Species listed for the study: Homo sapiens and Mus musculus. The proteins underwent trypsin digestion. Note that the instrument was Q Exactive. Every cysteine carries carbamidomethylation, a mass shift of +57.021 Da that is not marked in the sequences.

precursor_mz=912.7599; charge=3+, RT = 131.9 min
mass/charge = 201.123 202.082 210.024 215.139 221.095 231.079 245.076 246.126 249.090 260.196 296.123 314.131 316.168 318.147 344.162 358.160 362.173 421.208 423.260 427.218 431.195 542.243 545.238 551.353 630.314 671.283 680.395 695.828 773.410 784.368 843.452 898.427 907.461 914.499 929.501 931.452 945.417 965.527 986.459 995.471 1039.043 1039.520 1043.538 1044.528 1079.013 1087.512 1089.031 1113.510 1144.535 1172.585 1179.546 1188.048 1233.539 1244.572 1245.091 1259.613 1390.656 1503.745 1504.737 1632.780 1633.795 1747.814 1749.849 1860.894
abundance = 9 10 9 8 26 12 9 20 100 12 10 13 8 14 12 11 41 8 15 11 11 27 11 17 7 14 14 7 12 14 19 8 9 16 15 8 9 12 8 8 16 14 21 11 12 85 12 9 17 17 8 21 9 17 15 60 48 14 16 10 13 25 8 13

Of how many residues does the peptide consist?
23 residues.

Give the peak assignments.
260.196 -> y2 +IK, 423.260 -> y3 +Y, 551.353 -> y4 +K, 680.395 -> y5 +E, 843.452 -> y6 +Y, 914.499 -> y7 +A, 1043.538 -> y8 +E, 1172.585 -> y9 +E, 1259.613 -> y10 +S, 630.314 -> y10++, 1390.656 -> y11 +M, 695.828 -> y11++, 1503.745 -> y12 +L, 1632.780 -> y13 +E, 1747.814 -> y14 +D, 1860.894 -> y15 +L, 995.471 -> y16++ +E, 1087.512 -> y18++ +PS, 1144.535 -> y19++ +N, 1188.048 -> y20++ +S, 249.090 -> b2 +M(ox)T, 362.173 -> b3 +L, 1233.539 -> b11, 986.459 -> y16-H2O++, 1179.546 -> y20-NH3++, 231.079 -> b2-H2O, 344.162 -> b3-H2O, 431.195 -> b4-H2O, 545.238 -> b5-H2O, 221.095 -> a2, 201.123 -> int LS, 202.082 -> int SN, 215.139 -> int TL, 245.076 -> int DE, 358.160 -> int ELD, 421.208 -> int YEK, 427.218 -> int PSEL, 542.243 -> int PSELD, 671.283 -> int PSELDE, 1504.737 -> y12 13C, 1633.795 -> y13 13C

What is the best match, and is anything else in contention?
M(ox)TLSNPSELDELMSEEAYEKYIK 99%

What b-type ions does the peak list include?
b2, b3 and b11.

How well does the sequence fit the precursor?
By calculation the m/z is 912.7592, which means an error of +0.8 ppm.

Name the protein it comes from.
Glycine cleavage system H protein, mitochondrial (GCSH, P23434, Homo sapiens), residues 147 to 169.

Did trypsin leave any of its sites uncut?
1 skipped, after K20.